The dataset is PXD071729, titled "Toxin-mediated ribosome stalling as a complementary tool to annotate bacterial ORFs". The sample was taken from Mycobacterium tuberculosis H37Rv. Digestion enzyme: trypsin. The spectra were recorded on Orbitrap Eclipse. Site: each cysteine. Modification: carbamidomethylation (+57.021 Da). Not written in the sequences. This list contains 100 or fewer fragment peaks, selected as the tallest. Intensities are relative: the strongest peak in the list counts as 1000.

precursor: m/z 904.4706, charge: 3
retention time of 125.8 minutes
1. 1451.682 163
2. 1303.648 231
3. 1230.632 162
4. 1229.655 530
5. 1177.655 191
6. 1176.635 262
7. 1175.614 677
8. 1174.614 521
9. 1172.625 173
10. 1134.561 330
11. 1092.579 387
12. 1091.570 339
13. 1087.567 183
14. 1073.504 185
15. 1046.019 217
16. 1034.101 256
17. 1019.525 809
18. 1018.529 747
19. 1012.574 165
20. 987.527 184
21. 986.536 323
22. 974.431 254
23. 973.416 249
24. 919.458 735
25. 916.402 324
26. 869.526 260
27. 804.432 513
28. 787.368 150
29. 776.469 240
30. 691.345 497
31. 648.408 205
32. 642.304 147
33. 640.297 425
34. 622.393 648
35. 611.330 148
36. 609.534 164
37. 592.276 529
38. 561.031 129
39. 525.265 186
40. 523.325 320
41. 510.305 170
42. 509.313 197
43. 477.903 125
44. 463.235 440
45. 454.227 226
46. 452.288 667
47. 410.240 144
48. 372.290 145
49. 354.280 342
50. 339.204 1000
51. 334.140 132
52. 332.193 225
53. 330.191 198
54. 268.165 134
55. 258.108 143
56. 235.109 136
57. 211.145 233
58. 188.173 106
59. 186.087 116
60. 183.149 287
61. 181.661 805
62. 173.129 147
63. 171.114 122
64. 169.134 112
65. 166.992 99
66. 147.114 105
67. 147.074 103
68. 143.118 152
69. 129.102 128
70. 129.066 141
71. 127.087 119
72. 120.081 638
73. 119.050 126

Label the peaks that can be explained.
[(120.081, "imm(F)"), (129.102, "y1-H2O"), (143.118, "a2"), (147.114, "y1"), (171.114, "b2"), (258.108, "internal-GAE"), (268.165, "b3"), (332.193, "y3"), (334.140, "internal-ADF"), (339.204, "internal-PIQ"), (452.288, "internal-PIQL"), (463.235, "y4"), (509.313, "b5"), (525.265, "internal-PVGAEA"), (592.276, "y5"), (622.393, "b6"), (648.408, "internal-PIQLPV"), (691.345, "y6"), (804.432, "y7"), (919.458, "y8"), (1018.529, "y9"), (1019.525, "y9 iso1"), (1174.614, "y11"), (1175.614, "y11 iso1"), (1303.648, "y12")]

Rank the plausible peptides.
1. AVPIQLPVGAEADFEGVVDLVEMNAK (prob. 0.99)

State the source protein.
Elongation factor G (fusA, P9WNM7), residues 162 to 187.

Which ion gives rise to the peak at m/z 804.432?
Peak at m/z 804.432, assigned y7: the last 7 residues (LVEMNAK), charge 1+.

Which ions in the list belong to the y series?
y1, y3, y4, y5, y6, y7, y8, y9, y11 and y12.